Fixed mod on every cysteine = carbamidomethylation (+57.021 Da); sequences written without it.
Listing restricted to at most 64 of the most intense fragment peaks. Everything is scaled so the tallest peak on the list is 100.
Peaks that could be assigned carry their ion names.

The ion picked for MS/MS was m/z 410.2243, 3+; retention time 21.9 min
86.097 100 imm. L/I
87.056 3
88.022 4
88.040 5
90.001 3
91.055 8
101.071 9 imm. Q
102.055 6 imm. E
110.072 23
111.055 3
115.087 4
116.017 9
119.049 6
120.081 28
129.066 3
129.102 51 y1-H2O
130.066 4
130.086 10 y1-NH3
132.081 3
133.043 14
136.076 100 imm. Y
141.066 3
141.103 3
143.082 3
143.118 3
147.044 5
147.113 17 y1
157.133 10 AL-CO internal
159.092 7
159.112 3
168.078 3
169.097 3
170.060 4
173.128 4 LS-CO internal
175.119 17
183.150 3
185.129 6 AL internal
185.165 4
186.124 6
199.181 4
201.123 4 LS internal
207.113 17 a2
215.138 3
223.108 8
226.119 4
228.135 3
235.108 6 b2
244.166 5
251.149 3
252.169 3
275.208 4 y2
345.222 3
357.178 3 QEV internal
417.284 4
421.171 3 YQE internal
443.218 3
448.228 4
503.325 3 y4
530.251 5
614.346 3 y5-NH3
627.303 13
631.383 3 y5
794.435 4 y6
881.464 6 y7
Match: YALSYQEVKK
Probability correct: 0.99
Formula: C57H89N13O17; Error: +0.9 ppm; Share of listed intensity explained: 60%; Bonds covered: 7 of 9; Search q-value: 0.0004; Protein: 40S ribosomal protein S4 (RRG08_009735, A0AAE0Y4V5); Residues: 55-64; Precursor neutral mass: 1227.651 Da; Order not fixed by the main ion series: Y1-A2, E7-V8

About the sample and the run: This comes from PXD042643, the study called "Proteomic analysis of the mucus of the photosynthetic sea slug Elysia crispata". The sample was obtained from Elysia crispata. Conditions of this sample: material: mucus; time: adult. Protein digestion was performed with trypsin. Fragmentation: HCD; instrument: Q Exactive.